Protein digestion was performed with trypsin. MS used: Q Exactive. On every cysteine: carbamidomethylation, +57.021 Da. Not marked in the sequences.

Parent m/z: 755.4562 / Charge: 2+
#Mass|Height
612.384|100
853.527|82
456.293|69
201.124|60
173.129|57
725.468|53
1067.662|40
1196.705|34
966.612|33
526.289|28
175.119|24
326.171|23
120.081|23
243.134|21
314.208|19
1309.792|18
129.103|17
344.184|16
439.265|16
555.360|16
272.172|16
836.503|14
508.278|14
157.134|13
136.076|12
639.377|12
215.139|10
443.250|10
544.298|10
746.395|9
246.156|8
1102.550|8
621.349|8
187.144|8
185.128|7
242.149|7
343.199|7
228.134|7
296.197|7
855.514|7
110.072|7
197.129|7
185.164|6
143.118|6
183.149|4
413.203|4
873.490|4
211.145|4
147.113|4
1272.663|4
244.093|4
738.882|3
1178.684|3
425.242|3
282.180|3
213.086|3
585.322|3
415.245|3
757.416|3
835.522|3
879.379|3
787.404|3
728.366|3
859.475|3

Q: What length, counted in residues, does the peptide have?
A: Length: 14 residues.

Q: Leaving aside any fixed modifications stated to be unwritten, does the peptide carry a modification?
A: No, nothing to report.

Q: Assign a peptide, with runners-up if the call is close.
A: TVIETIQIGVPIAR
Match confidence: 0.99

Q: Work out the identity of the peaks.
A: internal IA-28 157.13 | a2 173.13 | y1 175.12 | internal PI-28 183.15 | internal IA 185.13 | internal TI-28 187.14 | internal VP 197.13 | b2 201.12 | internal PI 211.15 | internal TI 215.14 | internal IQ 242.15 | internal IE 243.13 | y2 246.16 | internal PIA 282.18 | b3-18 296.20 | b3 314.21 | internal IET-18 326.17 | internal TIQ 343.20 | internal IET 344.18 | b4-18 425.24 | y4-17 439.27 | b4 443.25 | y4 456.29 | b5-18 526.29 | b5 544.30 | y5 555.36 | y6 612.38 | b6-18 639.38 | y7 725.47 | y8-17 836.50 | y8 853.53 | y9 966.61 | y10 1067.66 | y11-18 1178.68 | y11 1196.71 | y12 1309.79

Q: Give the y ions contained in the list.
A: y1, y2, y4, y5, y6, y7, y8, y9, y10, y11 and y12.

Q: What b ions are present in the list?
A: b2, b3, b4 and b5.